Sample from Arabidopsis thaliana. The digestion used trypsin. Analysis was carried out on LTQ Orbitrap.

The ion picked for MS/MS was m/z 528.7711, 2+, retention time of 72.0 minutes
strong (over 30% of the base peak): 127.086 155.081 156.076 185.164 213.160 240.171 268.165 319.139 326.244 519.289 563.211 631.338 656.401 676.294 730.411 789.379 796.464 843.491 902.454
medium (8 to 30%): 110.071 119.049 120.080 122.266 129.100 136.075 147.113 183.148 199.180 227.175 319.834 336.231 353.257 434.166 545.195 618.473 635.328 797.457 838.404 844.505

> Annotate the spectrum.
156.08 y1+; 319.14 y2+; 434.17 y3+; 563.21 y4+; 676.29 y5+; 789.38 y6+; 902.45 y7+; 155.08 b2+; 268.17 b3+; 545.20 y4-H2O+; 127.09 a2+; 240.17 a3+; 199.18 internal-IL-CO; 227.18 internal-IL; 110.07 Imm-H; 136.08 Imm-Y

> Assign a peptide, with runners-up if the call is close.
  GPILLEDYH 0.99

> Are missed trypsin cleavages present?
Count: 0.

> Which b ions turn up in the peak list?
b2 and b3.

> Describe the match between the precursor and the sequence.
Calculated m/z: 528.7717; error: -1.1 ppm.